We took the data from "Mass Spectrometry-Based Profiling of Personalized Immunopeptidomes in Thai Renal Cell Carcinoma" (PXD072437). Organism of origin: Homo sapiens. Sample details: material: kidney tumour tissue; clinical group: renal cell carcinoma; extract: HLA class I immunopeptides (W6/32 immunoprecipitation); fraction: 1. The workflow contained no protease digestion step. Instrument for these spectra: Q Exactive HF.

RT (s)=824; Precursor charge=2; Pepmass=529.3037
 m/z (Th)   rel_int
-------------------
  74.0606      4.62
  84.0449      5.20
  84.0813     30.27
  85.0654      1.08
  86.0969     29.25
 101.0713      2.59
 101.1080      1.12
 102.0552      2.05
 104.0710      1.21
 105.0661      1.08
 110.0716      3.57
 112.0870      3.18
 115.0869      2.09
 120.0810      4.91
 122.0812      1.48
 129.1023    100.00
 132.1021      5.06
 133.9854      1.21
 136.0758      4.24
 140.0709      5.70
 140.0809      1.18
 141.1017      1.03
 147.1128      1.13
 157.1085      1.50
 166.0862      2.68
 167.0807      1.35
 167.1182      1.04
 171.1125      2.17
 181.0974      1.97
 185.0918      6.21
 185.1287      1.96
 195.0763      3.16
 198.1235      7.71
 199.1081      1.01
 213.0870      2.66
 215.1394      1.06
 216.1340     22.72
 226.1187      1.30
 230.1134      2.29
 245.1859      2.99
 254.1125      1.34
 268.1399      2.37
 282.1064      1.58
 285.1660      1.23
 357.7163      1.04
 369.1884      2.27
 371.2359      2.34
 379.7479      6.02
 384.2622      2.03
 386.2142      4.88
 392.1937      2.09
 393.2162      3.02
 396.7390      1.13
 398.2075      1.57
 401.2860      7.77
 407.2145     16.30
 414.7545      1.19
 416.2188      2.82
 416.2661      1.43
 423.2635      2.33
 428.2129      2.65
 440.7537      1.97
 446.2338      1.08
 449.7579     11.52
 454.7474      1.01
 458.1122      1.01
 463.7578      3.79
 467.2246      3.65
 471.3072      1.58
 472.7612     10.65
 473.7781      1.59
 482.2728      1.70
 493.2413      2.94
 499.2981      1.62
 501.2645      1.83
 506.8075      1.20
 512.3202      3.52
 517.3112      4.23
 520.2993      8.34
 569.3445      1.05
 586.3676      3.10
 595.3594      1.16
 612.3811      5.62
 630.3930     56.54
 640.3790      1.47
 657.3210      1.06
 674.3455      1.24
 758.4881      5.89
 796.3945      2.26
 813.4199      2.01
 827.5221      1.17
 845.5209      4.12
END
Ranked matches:
  [-17.0265]-QTSKTQRLL - confident
Modified residues: cyclisation to pyroglutamate on the N-terminus
Elemental formula: C45H80N14O15
Precursor error: +0.1 ppm
Bonds covered: 6 of 8
Protein match: Arf-GAP with Rho-GAP domain, ANK repeat and PH domain-containing protein 1 (ARAP1, Q96P48)
Organism: Homo sapiens
Precursor neutral mass: 1056.593 Da
What each peak is:
ion	m/z
y1	132.1021
y2	245.1859
y3	401.2860
y5	630.3930
y6	758.4881
y6(2+)	379.7479
y7	845.5209
y7(2+)	423.2635
b2	213.0870
b4	428.2129
b6	657.3210
b7	813.4199
b7(2+)	407.2145
b8(2+)	463.7578
y3-17	384.2622
y4-17	512.3202
y5-18	612.3811
y6-17(2+)	371.2359
y7-17(2+)	414.7545
b2-18	195.0763
b3-18	282.1064
b7-17	796.3945
b7-18(2+)	398.2075
b8-18(2+)	454.7474
a1	84.0449
a2	185.0918
precursor-18(2+)	520.2993
TQR internal	386.2142
TQRL internal	499.2981
immonium T	74.0606
immonium K-17	84.0813
immonium L/I	86.0969
immonium Q	101.0713
immonium K	101.1080
immonium R-17	112.0870